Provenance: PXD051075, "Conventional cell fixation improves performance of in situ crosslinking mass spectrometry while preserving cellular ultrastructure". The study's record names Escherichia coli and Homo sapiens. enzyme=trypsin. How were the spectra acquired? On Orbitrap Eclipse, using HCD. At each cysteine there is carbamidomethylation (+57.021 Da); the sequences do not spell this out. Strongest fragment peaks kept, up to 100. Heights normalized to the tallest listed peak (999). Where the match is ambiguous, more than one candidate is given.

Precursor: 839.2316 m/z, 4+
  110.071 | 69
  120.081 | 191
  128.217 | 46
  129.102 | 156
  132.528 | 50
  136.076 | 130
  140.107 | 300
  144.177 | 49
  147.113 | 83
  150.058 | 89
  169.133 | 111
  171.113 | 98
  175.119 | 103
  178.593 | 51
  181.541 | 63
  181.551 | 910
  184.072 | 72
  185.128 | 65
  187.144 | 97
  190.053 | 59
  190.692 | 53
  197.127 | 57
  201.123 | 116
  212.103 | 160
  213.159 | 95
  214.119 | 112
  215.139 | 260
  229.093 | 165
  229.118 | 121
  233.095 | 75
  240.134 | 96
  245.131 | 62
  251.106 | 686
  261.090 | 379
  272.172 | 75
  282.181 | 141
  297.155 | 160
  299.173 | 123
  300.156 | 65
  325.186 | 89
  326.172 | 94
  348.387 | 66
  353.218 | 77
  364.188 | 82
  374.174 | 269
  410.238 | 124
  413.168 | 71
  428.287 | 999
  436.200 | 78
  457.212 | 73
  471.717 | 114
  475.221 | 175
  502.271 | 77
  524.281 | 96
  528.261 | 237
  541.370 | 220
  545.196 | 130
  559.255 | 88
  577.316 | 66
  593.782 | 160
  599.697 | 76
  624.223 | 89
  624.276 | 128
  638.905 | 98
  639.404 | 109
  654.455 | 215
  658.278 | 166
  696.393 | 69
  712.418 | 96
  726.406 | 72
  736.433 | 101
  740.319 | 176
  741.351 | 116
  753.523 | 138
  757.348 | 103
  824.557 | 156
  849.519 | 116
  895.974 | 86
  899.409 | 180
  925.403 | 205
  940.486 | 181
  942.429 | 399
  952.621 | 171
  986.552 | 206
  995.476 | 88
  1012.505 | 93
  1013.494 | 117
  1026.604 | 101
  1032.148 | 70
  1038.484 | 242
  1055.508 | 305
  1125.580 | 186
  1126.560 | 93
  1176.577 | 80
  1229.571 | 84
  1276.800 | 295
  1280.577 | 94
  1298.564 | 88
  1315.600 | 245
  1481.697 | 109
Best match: NDEELNK(+56.03)LLGGVTIAQGGVLPNIQAVLLPK(+56.03)K (0.40); none of these (0.60)
Observed mass: 3352.897 Da
Annotation: y3 = 428.29, y11 = 1276.80, y4 = 541.37, y5 = 654.46, b9 = 1125.58, b7 = 899.41, y8 = 952.62, y7 = 824.56, y1-H2O = 129.10, y6 = 753.52, int. QAV = 299.17, int. GGV = 214.12, y11^2 M+1 = 639.40, y11^2 = 638.91, int. PNIQA = 524.28, b8 = 1012.51, int. LPN = 325.19, b8-NH3 = 995.48, b17-H2O^2 = 895.97, y1 = 147.11